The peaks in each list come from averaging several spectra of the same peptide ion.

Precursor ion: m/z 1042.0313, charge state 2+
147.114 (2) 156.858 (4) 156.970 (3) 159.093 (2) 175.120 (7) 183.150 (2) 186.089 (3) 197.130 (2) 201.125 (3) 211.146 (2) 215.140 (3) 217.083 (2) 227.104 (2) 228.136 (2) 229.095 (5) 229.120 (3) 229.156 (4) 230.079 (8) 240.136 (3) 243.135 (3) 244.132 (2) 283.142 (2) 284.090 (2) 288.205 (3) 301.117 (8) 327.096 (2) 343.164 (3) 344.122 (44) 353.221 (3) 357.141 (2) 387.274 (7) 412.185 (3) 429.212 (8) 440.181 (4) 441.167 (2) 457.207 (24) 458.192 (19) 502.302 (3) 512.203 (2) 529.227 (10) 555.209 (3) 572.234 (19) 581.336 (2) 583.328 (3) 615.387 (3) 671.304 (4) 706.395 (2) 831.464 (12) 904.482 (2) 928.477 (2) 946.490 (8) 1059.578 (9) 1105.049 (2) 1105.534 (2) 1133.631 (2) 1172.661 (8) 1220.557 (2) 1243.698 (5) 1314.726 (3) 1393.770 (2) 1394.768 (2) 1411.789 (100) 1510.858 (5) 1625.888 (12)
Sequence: AND[Carboxy]IDVPAALIDSEIDVLR (prob. 99%)
PTMs: carboxylation on D3
Molecular formula: C89H147N23O34
Backbone bonds with an ion: 15 of 18
Species: Escherichia coli
Annotated peaks: 1411.789 = y_13, 458.192 = b_4, 1625.888 = y_15, 831.464 = y_7, 1059.578 = y_9, 946.490 = y_8, 1172.661 = y_10, 387.274 = y_3, 175.120 = y_1, 1510.858 = y_14, 1243.698 = y_11, 440.181 = b_4-H2O, 240.136 = internal PAA, 288.205 = y_2, 353.221 = internal PAAL, 555.209 = b_5-H2O, 186.089 = b_2, 243.135 = internal EI, 502.302 = y_4, 1314.726 = y_12, 215.140 = internal EI-CO, 615.387 = y_5, 201.125 = internal ID-CO, 229.120 = internal ID, 327.096 = b_3-H2O, 706.395 = y_13²⁺, 1394.768 = y_13-NH3, 441.167 = b_4-NH3, 1393.770 = y_13-H2O, 197.130 = internal VP, 217.083 = internal SE, 581.336 = internal PAALID, 928.477 = y_8-H2O

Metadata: The material is from Escherichia coli. Fragment ions were generated by HCD.